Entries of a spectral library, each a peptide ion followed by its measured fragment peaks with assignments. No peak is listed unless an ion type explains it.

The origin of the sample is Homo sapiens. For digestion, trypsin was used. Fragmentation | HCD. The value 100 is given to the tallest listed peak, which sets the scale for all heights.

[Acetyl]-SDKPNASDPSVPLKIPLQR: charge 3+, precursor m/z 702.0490
1247.784[10.9] [y11]
1041.446[8.5] [b10]
1023.435[11.0] [b10-H2O]
964.631[100.0] [y8]
867.583[8.6] [y7]
866.492[28.6] [y16++]
857.361[20.6] [b8]
754.493[36.6] [y6]
626.399[38.2] [y5]
624.396[45.7] [y11++]
532.355[5.5] [y9++]
513.315[81.6] [y4]
485.199[21.9] [PNASD internal]
482.819[58.9] [y8++]
452.323[12.2] [PLKI internal]
377.751[6.7] [y6++]
339.239[17.5] [PLK internal]
283.140[5.8] [PNA internal]
212.103[6.4] [PN internal]
211.144[12.9] [PL internal]
185.092[5.3] [PS internal]
183.149[19.8] [PL-CO internal]
175.119[8.5] [y1]
167.082[8.6] [PS-H2O internal]
Estimated confidence: secure

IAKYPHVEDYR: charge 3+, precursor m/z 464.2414
915.430[100.0] [y7]
681.317[48.5] [y5]
639.314[83.0] [y10++]
603.799[36.2] [y9++]
539.751[47.5] [y8++]
458.220[97.8] [y7++]
409.693[54.3] [y6++]
338.182[97.6] [y2]
200.139[34.9] [AK internal]
185.128[23.1] [b2]
175.119[25.2] [y1]
157.134[48.4] [a2]
136.076[27.9] [Imm-Y]
110.071[45.9] [Imm-H]
Estimated confidence: secure